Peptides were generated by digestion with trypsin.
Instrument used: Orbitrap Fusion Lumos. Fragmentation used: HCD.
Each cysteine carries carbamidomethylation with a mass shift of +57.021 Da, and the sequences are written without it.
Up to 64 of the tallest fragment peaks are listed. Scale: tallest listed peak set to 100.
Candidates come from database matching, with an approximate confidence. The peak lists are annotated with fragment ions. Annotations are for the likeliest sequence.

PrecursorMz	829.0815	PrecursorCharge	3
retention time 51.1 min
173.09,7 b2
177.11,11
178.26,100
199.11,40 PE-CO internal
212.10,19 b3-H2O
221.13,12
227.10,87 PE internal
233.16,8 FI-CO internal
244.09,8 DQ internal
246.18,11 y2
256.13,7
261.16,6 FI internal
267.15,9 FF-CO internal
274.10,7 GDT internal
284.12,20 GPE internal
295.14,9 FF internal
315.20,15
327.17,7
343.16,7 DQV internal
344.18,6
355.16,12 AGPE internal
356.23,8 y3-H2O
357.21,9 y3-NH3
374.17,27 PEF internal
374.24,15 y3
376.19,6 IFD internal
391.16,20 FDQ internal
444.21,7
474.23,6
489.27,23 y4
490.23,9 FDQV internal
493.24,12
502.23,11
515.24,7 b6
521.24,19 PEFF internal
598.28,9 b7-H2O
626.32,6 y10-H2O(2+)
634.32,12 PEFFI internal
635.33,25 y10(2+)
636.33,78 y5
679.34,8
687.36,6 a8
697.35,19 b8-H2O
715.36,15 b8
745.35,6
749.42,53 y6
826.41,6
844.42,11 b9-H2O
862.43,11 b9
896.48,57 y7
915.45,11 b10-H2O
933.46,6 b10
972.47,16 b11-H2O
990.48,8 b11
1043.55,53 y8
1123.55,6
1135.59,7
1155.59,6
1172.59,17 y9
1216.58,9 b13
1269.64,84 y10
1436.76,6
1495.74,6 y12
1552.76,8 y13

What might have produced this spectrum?
ATGIGDTVFAGPEPEFFIFDQVK - 99%